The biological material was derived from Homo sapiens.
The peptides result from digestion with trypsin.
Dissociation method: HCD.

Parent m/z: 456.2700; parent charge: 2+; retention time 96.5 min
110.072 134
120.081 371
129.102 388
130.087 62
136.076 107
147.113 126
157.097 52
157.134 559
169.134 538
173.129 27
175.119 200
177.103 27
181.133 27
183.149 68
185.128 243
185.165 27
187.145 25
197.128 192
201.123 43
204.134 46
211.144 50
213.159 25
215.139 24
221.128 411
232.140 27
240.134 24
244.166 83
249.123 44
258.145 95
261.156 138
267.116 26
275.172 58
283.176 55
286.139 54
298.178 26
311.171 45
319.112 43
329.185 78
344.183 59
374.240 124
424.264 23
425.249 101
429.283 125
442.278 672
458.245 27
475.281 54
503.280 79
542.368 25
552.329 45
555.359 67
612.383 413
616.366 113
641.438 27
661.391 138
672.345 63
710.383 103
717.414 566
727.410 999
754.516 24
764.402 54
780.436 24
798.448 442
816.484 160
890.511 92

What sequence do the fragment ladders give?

Precursor at m/z 456.2700 and 2+, hence neutral mass 910.525 Da.

Reading the y ions from the C-terminus, with water plus a proton (19.018) as the start:
y1 175.119: +156.101 = R
y2 232.140: +57.021 = G
y4 442.278: +210.138 = a gap that may be L/I + P (this step gives no order)
y5 555.359: +113.081 = L/I
y6 612.383: +57.024 = G
y7 727.410: +115.027 = tentatively D
y8 798.448: +71.038 = A
From the end of the y ladder to the whole peptide (MH+): 113.08 = L/I

Combined: LA<115.027>GL<210.138>GR. These steps give only the mass of each gap. L stands for leucine or isoleucine, which have the same mass.

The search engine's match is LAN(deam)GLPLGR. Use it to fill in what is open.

The gap of 115.027 is N(deam), calculated 115.027.
The gap of 210.138 is PL, calculated 210.137.
The whole peptide comes to 910.524 Da, against 910.525 measured.

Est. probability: 99%
Annotated peaks:
| m/z | ion |
|---|---|
| 157.134 | a2 |
| 175.119 | y1 |
| 183.149 | internal-LP-CO |
| 185.128 | b2 |
| 211.144 | internal-LP |
| 232.140 | y2 |
| 286.139 | internal-N(deam)GL |
| 424.264 | y4-H2O |
| 425.249 | y4-NH3 |
| 442.278 | y4 |
| 555.359 | y5 |
| 612.383 | y6 |
| 710.383 | y7-NH3 |
| 727.410 | y7 |
| 798.448 | y8 |